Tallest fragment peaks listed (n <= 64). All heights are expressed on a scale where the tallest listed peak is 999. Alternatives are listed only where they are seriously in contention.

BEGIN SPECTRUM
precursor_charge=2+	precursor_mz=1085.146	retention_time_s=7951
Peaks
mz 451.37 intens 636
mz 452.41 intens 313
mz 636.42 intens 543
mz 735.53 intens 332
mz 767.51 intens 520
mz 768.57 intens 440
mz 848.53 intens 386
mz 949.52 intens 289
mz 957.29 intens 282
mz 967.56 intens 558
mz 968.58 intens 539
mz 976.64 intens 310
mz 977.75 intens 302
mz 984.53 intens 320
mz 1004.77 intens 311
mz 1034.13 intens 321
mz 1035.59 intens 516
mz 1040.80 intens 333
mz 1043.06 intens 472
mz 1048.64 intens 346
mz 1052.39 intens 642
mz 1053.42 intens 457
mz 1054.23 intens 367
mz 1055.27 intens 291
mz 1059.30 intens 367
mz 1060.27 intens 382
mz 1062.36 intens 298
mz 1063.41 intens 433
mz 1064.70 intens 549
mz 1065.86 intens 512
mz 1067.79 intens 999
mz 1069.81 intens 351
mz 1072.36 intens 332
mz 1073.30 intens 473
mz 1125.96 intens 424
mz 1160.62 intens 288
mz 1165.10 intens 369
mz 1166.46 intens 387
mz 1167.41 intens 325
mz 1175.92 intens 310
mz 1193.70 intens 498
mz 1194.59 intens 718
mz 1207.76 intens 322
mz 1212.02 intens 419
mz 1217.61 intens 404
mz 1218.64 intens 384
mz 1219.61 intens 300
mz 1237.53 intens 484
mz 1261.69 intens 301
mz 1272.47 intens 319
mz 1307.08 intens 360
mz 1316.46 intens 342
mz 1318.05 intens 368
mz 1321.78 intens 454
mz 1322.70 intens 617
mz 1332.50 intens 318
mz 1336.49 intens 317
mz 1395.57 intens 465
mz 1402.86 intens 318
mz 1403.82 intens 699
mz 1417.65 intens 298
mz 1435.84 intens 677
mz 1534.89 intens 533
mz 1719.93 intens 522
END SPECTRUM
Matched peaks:
- 451.37: y1
- 967.56: b6
- 636.42: y3
- 767.51: b4
- 1193.70: b8
- 1321.78: b9
- 848.53: y5
- 735.53: y4
- 1402.86: y10
- 976.64: y6
- 949.52: b6-H2O
Assignment: (+304.21)-FLSDAEIIQLVNAK(+304.21) (prob. 0.99)
Theoretical neutral mass: 2168.2702 Da | Share of listed intensity explained: 18% | Backbone bonds with an ion: 7 of 13 | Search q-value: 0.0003 | Protein's organism: Homo sapiens | Precursor neutral mass: 2168.277 Da | Residues the ladder does not order: F1-D4, A5-E6, N12-A13

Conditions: Sample from Homo sapiens. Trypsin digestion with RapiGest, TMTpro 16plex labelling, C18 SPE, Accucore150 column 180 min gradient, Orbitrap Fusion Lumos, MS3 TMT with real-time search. Sample details: strain: HEK293T; material: cultured cells; extract: AHA-labelled newly synthesized proteins, streptavidin enrichment. The protease here was trypsin. Instrument and fragmentation method: Orbitrap Fusion Lumos, CID. Fragment m/z values are accurate only to about 0.5.